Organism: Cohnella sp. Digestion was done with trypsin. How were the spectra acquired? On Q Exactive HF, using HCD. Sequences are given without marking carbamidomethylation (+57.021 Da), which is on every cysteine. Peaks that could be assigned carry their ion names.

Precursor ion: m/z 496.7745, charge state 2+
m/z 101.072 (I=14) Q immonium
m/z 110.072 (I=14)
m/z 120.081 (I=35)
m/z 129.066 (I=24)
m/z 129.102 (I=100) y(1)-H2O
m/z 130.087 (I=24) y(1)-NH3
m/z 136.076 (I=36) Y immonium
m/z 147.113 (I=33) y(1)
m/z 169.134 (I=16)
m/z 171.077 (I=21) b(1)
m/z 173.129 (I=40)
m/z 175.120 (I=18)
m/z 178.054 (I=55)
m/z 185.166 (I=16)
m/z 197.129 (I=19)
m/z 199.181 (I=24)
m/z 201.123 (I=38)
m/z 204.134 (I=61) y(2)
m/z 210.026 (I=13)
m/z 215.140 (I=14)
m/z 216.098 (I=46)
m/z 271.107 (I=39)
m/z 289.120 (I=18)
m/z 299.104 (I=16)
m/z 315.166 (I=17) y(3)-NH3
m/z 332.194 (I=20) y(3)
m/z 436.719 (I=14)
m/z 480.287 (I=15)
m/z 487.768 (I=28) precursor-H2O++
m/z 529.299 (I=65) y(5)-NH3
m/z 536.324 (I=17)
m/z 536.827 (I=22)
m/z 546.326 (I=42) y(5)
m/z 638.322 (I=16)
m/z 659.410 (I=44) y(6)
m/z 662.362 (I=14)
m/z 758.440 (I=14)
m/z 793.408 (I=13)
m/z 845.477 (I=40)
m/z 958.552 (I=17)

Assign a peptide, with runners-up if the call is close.
* (+42.01)-QYITIQGK, very likely, 85%

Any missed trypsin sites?
There are none.

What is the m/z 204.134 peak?
The peak at m/z 204.134 is the ion y(2), which here means the last 2 residues (GK), charge 1+.